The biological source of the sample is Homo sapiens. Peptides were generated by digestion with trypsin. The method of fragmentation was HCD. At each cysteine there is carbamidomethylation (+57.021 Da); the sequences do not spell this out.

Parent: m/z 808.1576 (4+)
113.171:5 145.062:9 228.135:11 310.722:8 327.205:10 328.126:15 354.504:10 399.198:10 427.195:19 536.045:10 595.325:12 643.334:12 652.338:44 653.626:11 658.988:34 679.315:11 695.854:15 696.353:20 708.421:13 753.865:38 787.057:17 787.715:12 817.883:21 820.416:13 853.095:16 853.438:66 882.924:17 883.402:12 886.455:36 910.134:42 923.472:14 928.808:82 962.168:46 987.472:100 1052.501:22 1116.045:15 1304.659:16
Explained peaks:
- 652.338: y13++
- 695.854: y14++
- 817.883: y16++
- 987.472: y19++
- 1116.045: y21++
- 787.057: y22+++
- 853.095: y24+++
- 928.808: y27+++
- 145.062: b2
- 643.334: y13-H2O++
- 328.126: b5-H2O
- 427.195: b6-H2O
- 853.438: b18-H2O++
- 228.135: int. VGA
- 327.205: int. VGAV
- 696.353: y14++ M+1
Match: SGGGSVGAVVVKQEPLEEDSPSSSSAGLDKAQR selected as M+1 - probable
Molecular formula: C133H222N40O53 | Calculated monoisotopic mass: 3227.5906 Da | From protein: Fos-related antigen 2 (FOSL2, P15408) | Position in protein: 211-243 | Species: Homo sapiens | Residues the ladder does not order: S1-G2, G3-V6, G7-V9, Q13-E14, P15-E17, E18-D19, P21-R33